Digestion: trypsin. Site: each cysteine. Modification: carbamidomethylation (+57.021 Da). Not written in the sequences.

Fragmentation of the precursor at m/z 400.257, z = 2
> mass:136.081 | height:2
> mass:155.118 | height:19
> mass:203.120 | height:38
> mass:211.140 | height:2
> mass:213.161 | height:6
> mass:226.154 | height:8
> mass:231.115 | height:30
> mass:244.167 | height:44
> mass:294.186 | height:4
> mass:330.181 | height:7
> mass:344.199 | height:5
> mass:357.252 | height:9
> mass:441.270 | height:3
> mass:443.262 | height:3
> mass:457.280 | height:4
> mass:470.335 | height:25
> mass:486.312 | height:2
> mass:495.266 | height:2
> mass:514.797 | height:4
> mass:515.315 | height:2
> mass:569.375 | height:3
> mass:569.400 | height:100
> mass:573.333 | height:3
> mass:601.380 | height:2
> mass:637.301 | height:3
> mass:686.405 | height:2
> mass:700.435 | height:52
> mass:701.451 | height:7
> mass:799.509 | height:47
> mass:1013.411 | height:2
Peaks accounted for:
* 203.120 = a2
* 211.140 = int(LP)
* 213.161 = int(VI)
* 226.154 = y2-H2O
* 231.115 = b2
* 244.167 = y2
* 330.181 = b3
* 344.199 = int(MVI)
* 357.252 = y3
* 443.262 = b4
* 457.280 = int(MVIL)
* 470.335 = y4
* 569.400 = y5
* 700.435 = y6
* 799.509 = p
Proposed sequence: VMVILPK
Posterior probability: 99%
Mods: none | Formula: C38H70N8O8S | Monoisotopic mass: 798.5037 Da | Cleavages seen: 5 of 6 | Measured neutral mass: 798.499 Da